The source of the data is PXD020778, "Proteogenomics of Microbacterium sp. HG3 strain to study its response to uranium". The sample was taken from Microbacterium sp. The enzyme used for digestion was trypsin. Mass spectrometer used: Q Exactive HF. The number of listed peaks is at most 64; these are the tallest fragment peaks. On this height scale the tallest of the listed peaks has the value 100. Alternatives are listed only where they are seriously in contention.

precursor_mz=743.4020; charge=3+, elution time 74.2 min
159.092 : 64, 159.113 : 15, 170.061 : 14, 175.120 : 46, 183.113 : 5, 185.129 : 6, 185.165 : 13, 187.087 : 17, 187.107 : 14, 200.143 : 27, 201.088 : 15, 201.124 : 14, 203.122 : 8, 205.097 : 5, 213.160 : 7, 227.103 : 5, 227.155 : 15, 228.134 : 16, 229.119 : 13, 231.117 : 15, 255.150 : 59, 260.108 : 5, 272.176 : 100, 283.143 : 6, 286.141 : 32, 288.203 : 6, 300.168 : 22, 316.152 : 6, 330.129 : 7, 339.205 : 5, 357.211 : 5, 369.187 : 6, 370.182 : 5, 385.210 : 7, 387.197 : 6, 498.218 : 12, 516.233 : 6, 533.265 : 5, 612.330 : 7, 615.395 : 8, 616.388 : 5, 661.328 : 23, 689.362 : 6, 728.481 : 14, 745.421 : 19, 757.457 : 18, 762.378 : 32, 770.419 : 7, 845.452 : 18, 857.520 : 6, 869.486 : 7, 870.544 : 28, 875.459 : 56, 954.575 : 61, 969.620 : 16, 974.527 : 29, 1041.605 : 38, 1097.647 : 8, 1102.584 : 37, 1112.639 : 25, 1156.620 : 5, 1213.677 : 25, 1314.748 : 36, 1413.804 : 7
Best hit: WLSVEAEVTTASPEIAQLKR
Estimated probability: 0.99
Competing matches: n/a
Modified residues: none
Theoretical neutral mass: 2227.1848 Da
Precursor mass error: -0.3 ppm
Backbone bonds with an ion: 12 of 19
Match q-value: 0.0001
Neutral mass: 2227.184 Da
Order not shown by the fragments: W1-L2, V4-E7, A16-K19
Labelled peaks:
159.09	imm W
159.11	int(SV-CO)
175.12	y1
183.11	int(LS-H2O)
185.13	int(IA)
187.11	int(SV)
200.14	y3-NH3^2
201.09	int(EA)
201.12	int(LS)
227.10	int(PE)
229.12	int(VE)
272.18	a2
300.17	b2
316.15	int(SVE)
330.13	int(EAE)
369.19	b3-H2O
387.20	b3
615.40	y5
728.48	y6
857.52	y7
954.58	y8
1041.61	y9
1112.64	y10
1213.68	y11
1314.75	y12
1413.80	y13
Further peaks fit a co-eluting peptide: GDLVQVITGATQER (2+), giving b3 286.14, b4 385.21, y4 533.27, y6 661.33, y7 762.38, y8 875.46, y9 974.53, y10 1102.58